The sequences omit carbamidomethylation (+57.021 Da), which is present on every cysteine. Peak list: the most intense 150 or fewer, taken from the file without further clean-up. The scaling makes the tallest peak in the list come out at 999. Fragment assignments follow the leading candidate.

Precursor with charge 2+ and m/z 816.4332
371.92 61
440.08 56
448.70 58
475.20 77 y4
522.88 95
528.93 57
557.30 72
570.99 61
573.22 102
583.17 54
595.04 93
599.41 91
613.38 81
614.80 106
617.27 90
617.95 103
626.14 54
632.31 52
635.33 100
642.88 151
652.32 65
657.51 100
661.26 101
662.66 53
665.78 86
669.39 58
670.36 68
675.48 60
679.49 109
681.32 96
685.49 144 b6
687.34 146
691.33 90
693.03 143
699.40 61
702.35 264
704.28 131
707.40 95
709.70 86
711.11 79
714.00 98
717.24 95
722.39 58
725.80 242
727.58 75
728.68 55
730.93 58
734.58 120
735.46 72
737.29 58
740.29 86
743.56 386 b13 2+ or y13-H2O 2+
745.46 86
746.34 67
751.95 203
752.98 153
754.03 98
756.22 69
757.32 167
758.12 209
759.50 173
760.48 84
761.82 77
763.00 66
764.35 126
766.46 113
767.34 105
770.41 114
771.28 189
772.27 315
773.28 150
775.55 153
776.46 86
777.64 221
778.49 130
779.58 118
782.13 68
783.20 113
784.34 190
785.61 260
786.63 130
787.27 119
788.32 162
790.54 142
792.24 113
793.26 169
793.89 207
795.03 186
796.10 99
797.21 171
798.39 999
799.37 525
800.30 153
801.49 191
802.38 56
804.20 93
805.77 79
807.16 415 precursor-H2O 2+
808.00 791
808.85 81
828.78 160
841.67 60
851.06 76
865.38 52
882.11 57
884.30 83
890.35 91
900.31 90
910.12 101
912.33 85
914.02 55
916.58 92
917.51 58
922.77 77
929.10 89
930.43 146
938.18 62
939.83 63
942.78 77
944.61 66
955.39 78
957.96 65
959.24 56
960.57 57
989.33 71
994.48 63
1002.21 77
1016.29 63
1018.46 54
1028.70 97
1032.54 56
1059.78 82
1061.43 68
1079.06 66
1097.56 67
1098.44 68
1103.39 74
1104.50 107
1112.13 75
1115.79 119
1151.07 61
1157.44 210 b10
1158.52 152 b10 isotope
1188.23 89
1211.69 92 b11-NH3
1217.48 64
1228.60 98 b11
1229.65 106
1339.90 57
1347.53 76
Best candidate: QISSLRDEVEAKEK [very high]
Modifications: none | Chemical formula: C68H118N20O26 | Calculated monoisotopic mass: 1630.8526 Da | Share of listed intensity explained: 9%

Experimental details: Organism of origin: Mus musculus. The sample: material: pulmonary artery smooth muscle cells; treatment: hypoxia. Digested with trypsin. Tandem mass spectra were obtained on Orbitrap Fusion ETD. Fragments were measured at unit resolution, so match them within 0.5 m/z.